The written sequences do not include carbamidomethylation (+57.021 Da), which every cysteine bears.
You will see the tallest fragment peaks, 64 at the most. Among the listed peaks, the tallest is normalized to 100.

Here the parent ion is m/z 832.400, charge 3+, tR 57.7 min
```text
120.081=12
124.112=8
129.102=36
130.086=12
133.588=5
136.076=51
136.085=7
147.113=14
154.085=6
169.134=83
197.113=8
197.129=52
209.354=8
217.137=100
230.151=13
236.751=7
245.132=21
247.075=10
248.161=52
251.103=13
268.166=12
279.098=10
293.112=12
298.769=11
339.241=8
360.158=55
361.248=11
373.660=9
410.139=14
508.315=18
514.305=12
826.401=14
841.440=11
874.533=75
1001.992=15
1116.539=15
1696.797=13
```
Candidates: {"IMDYYETN[+0.9840]SQCSKPGIVFITK": "55%", "IMDYYETNSQ[+0.9840]CSKPGIVFITK": "35%"}
Source protein: C-C motif chemokine 14 (CCL14, Q16627)
Location: 49-69
Taxon: Homo sapiens
Neutral mass: 2494.178 Da
Labelled peaks, taking the likeliest candidate: 217.137: a2 | 874.533: y8 | 360.158: b3 | 248.161: y2 | 136.076: Y immonium | 129.102: y1-H2O | 245.132: b2 | 508.315: y4 | 826.401: p-H2O^3 | 147.113: y1 | 410.139: int. MDY | 251.103: int. DY-CO | 230.151: y2-H2O | 268.166: int. PGI | 120.081: F immonium | 514.305: int. PGIVF | 293.112: int. YE | 130.086: y1-NH3 | 361.248: y3 | 247.075: int. MD | 279.098: int. DY

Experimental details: Species sampled: Homo sapiens. Peptides were generated by digestion with trypsin. The data were collected using HCD fragmentation.